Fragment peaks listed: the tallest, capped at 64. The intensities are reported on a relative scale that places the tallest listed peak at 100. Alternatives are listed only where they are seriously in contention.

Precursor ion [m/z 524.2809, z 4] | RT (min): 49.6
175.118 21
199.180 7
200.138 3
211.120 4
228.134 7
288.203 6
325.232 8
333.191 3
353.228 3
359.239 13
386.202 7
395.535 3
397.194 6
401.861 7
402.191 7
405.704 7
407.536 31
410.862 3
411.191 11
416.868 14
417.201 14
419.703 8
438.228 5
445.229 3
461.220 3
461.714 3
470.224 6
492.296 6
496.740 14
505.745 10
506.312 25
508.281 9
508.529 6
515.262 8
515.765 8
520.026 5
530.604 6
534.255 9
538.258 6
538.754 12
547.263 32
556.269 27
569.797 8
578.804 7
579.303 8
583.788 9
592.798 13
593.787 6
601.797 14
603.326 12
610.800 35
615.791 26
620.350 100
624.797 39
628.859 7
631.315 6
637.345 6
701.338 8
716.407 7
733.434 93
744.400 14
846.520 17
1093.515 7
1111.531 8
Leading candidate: RPVM[Oxidation]SNHTATHILNFALR - 99%
Mods: oxidation on M4; Molecular formula: C91H148N30O25S; Theoretical neutral mass: 2093.0953 Da; Mass error: -0.4 ppm; Intensity explained: 69%; Backbone bonds with an ion: 13 of 17; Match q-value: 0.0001
Identified fragments: {"y5": 620.350, "y6": 733.434, "b11++": 624.797, "b10-H2O++": 547.263, "b10++": 556.269, "b11-H2O++": 615.791, "y4": 506.312, "y1": 175.118, "y7": 846.520, "b11+++ M+1": 417.201, "b11+++": 416.868, "b9-H2O++": 496.740, "y3": 359.239, "y5-NH3": 603.326, "b7-NH3++": 411.191, "b9++": 505.745, "precursor-CH4SO++++": 508.281, "b10": 1111.531, "b7++": 419.703, "a3": 325.232, "b6": 701.338, "b10-H2O": 1093.515, "y11++": 628.859, "y6-NH3": 716.407, "LN internal": 228.134, "b6-CH4SO": 637.345, "b8++": 470.224, "y2": 288.203, "y8++": 492.296, "precursor-CH4SO++++ M+1": 508.529, "precursor-NH3++++": 520.026, "b8-H2O++": 461.220, "LN-CO internal": 200.138, "b8-NH3++": 461.714, "b3": 353.228}

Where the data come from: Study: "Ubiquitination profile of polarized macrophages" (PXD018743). The sample was taken from Mus musculus. Recorded for this sample: material: macrophages; treatment: interleukin-4; extract: K-ε-GG ubiquitin remnant peptide enrichment. Digested with trypsin. Instrument and fragmentation method: Q Exactive, HCD.